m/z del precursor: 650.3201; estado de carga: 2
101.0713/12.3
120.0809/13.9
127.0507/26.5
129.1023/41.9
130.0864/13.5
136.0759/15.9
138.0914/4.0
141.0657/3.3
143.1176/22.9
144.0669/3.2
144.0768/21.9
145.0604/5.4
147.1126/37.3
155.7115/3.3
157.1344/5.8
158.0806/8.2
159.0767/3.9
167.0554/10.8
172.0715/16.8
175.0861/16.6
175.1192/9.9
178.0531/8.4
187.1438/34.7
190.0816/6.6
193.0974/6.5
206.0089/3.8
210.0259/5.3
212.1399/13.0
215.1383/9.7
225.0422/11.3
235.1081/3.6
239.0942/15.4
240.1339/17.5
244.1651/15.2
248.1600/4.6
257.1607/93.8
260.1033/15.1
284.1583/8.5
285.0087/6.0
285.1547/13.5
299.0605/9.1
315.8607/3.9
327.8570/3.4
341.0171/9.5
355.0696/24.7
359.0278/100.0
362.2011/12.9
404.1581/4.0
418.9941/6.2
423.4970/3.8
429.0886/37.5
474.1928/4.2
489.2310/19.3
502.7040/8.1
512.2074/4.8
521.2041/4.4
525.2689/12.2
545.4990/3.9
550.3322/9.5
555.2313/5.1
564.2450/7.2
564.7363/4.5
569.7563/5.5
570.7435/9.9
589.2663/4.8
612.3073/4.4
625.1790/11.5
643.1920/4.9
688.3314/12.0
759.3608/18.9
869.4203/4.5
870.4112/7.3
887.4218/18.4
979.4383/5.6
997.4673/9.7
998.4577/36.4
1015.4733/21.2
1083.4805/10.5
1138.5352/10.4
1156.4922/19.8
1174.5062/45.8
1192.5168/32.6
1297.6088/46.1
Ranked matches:
#1 (cam)-NIQQAYYNTK | 0.90
PTMs: carbamidomethylation on the N-terminus; Molecular formula: C57H86N16O19; Order taken from the database: none
Annotated peaks:
101.0713  imm(Q)
129.1023  y1-H2O
130.0864  y1-NH3
136.0759  imm(Y)
144.0768  a1
147.1126  y1
172.0715  b1
248.1600  y2
257.1607  a2
285.1547  b2
362.2011  y3
525.2689  y4
612.3073  b5
688.3314  y5
759.3608  y6
869.4203  y7-H2O
887.4218  y7
997.4673  y8-H2O
998.4577  y8-NH3
1015.4733  y8

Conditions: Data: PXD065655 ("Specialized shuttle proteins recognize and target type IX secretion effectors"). Sample species: Flavobacterium johnsoniae. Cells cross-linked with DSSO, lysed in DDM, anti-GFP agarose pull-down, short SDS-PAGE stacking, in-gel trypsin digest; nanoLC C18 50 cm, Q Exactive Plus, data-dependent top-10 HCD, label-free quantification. Experimental condition: strain: CJ1827 (streptomycin-resistant derivative of ATCC 17061); material: cell lysate; medium: Casitone Yeast Extract (CYE); extract: anti-GFP co-immunoprecipitation after DSSO cross-linking. Proteolysis was carried out with trypsin. Instrument used: Q Exactive Plus. The software merged each recognised isotope cluster into one peak at charge 1.